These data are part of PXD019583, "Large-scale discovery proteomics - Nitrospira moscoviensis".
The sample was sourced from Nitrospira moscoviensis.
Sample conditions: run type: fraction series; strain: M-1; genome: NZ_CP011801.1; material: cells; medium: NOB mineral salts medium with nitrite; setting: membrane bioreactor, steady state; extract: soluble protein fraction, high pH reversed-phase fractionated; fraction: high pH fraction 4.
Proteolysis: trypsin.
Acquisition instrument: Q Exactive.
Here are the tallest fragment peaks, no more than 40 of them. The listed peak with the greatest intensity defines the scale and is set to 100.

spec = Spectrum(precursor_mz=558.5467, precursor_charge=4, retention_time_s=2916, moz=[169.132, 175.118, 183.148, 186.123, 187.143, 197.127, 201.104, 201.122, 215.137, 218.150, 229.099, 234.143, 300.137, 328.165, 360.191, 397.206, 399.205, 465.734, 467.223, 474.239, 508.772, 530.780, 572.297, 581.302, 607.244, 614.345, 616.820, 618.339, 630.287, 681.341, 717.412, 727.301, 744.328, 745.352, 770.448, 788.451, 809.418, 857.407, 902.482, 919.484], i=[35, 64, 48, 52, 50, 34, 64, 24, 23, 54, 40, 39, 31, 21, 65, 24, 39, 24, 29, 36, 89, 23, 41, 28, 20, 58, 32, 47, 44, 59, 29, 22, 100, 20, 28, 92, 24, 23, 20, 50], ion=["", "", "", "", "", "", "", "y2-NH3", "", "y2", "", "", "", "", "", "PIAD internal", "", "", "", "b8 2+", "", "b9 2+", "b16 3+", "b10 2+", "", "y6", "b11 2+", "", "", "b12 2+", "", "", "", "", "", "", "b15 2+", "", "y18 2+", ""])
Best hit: RRDEFAATITAEAGKPIADAK
P(correct): 0.90
Also possible: none
Mods: none
Theoretical neutral mass: 2230.1706 Da
Backbone bonds with an ion: 9 of 20
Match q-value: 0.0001
Source protein: NAD-dependent aldehyde dehydrogenase (NITMOv2_4299, A0A0K2GIB6)
Neutral mass: 2230.158 Da
Order taken from the database: R1-D3, E4-T8, A13-K15, I17-D19, A20-K21
Probably co-isolated: ESGKPFTAINYYER [z=3] - 175.118 y1; 467.223 y3; 630.287 y4; 744.328 y5; 857.407 y6